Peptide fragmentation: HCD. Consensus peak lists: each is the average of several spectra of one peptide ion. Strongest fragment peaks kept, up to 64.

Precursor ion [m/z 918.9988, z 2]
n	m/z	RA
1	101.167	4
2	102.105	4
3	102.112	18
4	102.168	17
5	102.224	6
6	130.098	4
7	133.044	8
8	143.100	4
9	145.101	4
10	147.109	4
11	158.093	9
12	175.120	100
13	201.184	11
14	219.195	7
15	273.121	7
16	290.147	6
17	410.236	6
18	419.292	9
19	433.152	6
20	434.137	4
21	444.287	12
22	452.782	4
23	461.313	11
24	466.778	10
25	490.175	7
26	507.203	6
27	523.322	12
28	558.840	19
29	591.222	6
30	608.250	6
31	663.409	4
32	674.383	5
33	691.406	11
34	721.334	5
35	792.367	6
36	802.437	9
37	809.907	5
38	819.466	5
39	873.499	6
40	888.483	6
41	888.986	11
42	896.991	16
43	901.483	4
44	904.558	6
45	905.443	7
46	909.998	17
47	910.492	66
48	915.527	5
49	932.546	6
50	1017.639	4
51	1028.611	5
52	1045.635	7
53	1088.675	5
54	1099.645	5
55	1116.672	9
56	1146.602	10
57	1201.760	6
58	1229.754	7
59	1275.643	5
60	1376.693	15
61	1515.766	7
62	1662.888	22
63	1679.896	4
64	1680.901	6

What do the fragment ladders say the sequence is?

Given a precursor m/z of 918.9988 and a charge of 2+, the neutral mass equals 1835.983 Da.

The y ions, taken from the C-terminus, build up from water plus a proton (19.018):
y1 175.120: +156.102 = R
y2 290.147: +115.027 = D
y4 507.203: +217.056 = perhaps C + N (order unknown)
y5 608.250: +101.047 = T
y6 721.334: +113.084 = L/I
y7 792.367: +71.033 = A
y ion 1146.602: +354.235 = unidentified residues
y ion 1275.643: +129.041 = E
y ion 1376.693: +101.050 = T
Final y -> MH+: 460.30 = R with the terminal +304.21

With a proton (1.007) as the starting point, the b ladder from the N-terminus reads:
b1 461.313: +460.306 = R with the terminal +304.21
b3 691.406: +230.093 = perhaps E + T, or M + V (order unknown)
b4 819.466: +128.060 = Q
b5 932.546: +113.080 = L/I
b6 1045.635: +113.089 = L/I
b7 1116.672: +71.037 = A
b8 1229.754: +113.082 = L/I
b ion 1662.888: +433.134 = unidentified residues
Beyond the last b ion, up to the whole peptide (MH+, less water): 156.09 = R

These steps get as far as [+304.2054]-RTEQLLALT<217.056>DR, leaving the gaps open. L stands for leucine or isoleucine, which have the same mass.

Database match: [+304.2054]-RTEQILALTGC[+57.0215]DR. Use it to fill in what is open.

The gap of 217.056 is GC[+57.0215], calculated 217.052.
Its calculated mass is 1835.983 Da, and the precursor gives 1835.983.

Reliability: high
Fragment annotation: 175.12 is y1 | 290.15 is y2 | 507.20 is y4 | 608.25 is y5 | 721.33 is y6 | 792.37 is y7 | 1146.60 is y10 | 1275.64 is y11 | 1376.69 is y12 | 461.31 is b1 | 691.41 is b3 | 819.47 is b4 | 932.55 is b5 | 1045.64 is b6 | 523.32 is b6^2 | 1116.67 is b7 | 558.84 is b7^2 | 1229.75 is b8 | 1662.89 is b12 | 158.09 is y1-NH3 | 273.12 is y2-NH3 | 433.15 is y3-NH3 | 490.18 is y4-NH3 | 591.22 is y5-NH3 | 674.38 is b3-NH3 | 802.44 is b4-NH3 | 915.53 is b5-NH3 | 1028.61 is b6-NH3 | 1099.65 is b7-NH3 | 663.41 is a3 | 904.56 is a5 | 1017.64 is a6 | 1088.68 is a7 | 1201.76 is a8 | 910.00 is prec-H2O^2 | 910.49 is prec-NH3^2 | 434.14 is int(TGC[+57.0215]D) | 133.04 is imm(C(cam))